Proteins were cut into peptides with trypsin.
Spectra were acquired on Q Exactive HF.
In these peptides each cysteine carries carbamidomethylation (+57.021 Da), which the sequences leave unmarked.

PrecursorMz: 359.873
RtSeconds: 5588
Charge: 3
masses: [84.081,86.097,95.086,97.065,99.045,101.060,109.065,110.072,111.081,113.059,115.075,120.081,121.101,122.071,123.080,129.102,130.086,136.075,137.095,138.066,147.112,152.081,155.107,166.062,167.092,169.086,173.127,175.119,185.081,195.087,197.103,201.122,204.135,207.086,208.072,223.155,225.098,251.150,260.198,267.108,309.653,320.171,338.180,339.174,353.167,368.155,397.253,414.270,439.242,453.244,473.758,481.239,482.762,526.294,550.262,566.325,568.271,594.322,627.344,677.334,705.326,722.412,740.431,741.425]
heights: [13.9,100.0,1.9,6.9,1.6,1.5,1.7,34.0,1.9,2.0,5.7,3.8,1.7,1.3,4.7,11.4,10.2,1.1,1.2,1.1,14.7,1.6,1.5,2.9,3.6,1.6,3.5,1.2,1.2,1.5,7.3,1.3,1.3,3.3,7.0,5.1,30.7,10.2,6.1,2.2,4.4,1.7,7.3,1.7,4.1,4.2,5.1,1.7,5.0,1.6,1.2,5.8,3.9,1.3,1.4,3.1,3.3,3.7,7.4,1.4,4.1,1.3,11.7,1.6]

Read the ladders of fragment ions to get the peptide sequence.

Neutral precursor mass: 1076.597 Da, from m/z 359.873 at charge 3+.

Starting from water plus a proton (19.018), the y series reads from the C-terminus:
y1 147.112: +128.094 = K
y2 260.198: +113.086 = L/I
y3 397.253: +137.055 = H
y4 526.294: +129.041 = E
y5 627.344: +101.050 = T
y6 740.431: +113.087 = L/I
From the last y ion to the whole peptide (MH+): 337.17 = a gap (residues unknown)

For the b series, read from the N-terminus and start from a proton (1.007):
b2 201.122: +200.115 = maybe L/I + S, or T + V; order not shown
b3 338.180: +137.058 = H

The steps fix <gap 200.115>HLTEHLK, where a mass stands for residues that they leave open. Any L could be I.

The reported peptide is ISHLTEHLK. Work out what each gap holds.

IS weighs 200.116, for the gap of 200.115.
The whole peptide comes to 1076.598 Da, against 1076.597 measured.

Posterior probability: 0.99
Annotation:
- y1 +K, 147.112
- y2 +L, 260.198
- y3 +H, 397.253
- y4 +E, 526.294
- y5 +T, 627.344
- y6 +L, 740.431
- y7 2+ +H, 439.242
- y8 2+ +S, 482.762
- b2 +IS, 201.122
- b3 +H, 338.180
- y1-H2O, 129.102
- y1-NH3, 130.086
- y6-H2O, 722.412
- y8-H2O 2+, 473.758
- b3-H2O, 320.171
- a2, 173.127
- SH-CO internal, 197.103
- SH-H2O internal, 207.086
- HL-CO internal, 223.155
- SH internal, 225.098
- HL internal, 251.150
- EH internal, 267.108
- TEH internal, 368.155
- HLTE internal, 481.239
- Imm-K-NH3, 84.081
- Imm-L/I, 86.097
- Imm-H, 110.072